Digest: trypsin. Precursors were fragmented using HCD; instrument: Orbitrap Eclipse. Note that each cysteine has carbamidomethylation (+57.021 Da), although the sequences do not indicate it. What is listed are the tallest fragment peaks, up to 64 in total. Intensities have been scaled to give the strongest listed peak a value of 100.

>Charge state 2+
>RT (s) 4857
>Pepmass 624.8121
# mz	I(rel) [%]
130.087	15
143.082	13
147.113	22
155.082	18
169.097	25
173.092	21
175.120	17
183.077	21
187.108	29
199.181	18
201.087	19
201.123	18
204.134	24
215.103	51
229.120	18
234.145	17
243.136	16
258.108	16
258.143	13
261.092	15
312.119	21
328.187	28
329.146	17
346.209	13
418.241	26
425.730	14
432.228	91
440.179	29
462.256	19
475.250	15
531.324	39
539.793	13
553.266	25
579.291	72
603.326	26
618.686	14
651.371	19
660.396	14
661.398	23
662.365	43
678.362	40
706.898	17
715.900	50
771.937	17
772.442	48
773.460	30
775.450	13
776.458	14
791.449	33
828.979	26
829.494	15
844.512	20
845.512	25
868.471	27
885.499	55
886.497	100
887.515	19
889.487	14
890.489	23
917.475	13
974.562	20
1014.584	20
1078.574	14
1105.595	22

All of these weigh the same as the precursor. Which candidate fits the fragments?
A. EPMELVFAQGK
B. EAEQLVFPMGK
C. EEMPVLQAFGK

Result: B, EAEQLVFPMGK.

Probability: 90%
Interpreted peaks:
* 130.087 = y1-NH3
* 147.113 = y1
* 173.092 = a2
* 183.077 = b2-H2O
* 187.108 = y2-NH3
* 201.087 = b2
* 204.134 = y2
* 312.119 = b3-H2O
* 329.146 = AEQ internal
* 432.228 = y4
* 440.179 = b4-H2O
* 553.266 = b5-H2O
* 579.291 = y5
* 678.362 = y6
* 791.449 = y7
Looks chimeric with: VDIIETSVKPSILEAQK [z=3] - b2 215.103, b3 328.187, y3 346.209, y4 475.250, y8 885.499